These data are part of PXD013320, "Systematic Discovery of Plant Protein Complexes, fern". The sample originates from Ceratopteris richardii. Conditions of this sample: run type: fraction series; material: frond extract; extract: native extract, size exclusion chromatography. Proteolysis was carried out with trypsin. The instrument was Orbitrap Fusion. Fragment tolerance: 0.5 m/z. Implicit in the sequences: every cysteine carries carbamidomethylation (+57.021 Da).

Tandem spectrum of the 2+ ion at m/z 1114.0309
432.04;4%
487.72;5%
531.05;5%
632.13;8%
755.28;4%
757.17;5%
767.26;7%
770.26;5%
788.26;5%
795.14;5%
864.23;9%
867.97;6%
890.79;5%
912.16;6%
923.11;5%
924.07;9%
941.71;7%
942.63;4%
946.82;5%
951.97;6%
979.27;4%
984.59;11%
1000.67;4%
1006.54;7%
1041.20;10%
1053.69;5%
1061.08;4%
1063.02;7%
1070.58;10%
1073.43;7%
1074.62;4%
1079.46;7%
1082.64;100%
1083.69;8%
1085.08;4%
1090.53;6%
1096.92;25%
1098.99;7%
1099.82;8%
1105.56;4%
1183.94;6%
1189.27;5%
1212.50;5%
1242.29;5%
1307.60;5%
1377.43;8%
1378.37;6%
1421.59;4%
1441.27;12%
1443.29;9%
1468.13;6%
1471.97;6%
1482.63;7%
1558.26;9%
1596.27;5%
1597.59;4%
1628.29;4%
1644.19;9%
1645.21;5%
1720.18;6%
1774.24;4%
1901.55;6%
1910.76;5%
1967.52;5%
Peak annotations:
632.13,y5
795.14,y6 +Y
923.11,y7 +Q
1070.58,y8 +M(ox)
1441.27,y11 +EQN
984.59,b17^2+
1041.20,b18^2+ or y18-H2O^2+
Top hit: KVVGSISDEQNM(ox)QYENEIK (confidence 0.90)
Modifications: oxidation on M12; Intensity explained: 12%; Taxon: Ceratopteris richardii; Observed mass: 2226.047 Da